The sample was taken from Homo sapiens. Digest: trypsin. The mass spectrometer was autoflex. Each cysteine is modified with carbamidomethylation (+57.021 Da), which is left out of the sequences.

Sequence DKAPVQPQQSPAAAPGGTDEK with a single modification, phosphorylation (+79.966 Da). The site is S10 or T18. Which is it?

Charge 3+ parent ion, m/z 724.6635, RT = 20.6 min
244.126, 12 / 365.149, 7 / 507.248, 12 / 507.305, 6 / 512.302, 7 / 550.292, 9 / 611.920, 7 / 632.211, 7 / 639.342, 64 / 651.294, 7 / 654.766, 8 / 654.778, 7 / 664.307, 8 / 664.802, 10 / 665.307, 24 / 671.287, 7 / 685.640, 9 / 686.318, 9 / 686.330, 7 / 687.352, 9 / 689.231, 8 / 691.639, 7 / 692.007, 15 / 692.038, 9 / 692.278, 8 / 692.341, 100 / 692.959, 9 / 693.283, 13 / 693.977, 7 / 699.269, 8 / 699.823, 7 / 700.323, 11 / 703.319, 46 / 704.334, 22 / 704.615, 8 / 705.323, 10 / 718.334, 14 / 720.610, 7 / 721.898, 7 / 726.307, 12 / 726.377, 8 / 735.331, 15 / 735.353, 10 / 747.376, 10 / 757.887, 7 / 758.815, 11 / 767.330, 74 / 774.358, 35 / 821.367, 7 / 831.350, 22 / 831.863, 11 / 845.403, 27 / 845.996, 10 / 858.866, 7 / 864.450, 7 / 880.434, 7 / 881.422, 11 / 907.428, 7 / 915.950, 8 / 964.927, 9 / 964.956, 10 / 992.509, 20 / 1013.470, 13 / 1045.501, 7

The ions y_7 at 703.319, y_8 at 774.358 and y_9 at 845.403 fit S10 and not T18. The modified residue is S10: DKAPVQPQQS[Phospho]PAAAPGGTDEK.

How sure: 0.99
Fragment ions: 703.32 [y_7], 774.36 [y_8 +A], 845.40 [y_9 +A], 1013.47 [y_11 +PA], 507.25 [y_11 2+], 654.78 [y_13 2+ +QS[Phospho]], 767.33 [y_15 2+ +PQ], 831.35 [y_16 2+ +Q], 964.93 [y_19 2+ +APV], 244.13 [b_2 +DK], 639.34 [b_6], 864.45 [b_8 +PQ], 992.51 [b_9 +Q], 664.31 [b_12 2+ +S[Phospho]PA], 699.82 [b_13 2+ +A], 735.35 [b_14 2+ +A], 718.33 [y_15-H3PO4 2+], 758.82 [y_15-NH3 2+], 880.43 [y_18-H3PO4 2+], 915.95 [y_19-H3PO4 2+], 692.01 [precursor-H3PO4 3+], 550.29 [int(PVQPQ)], 700.32 [b_13 2+ isotope]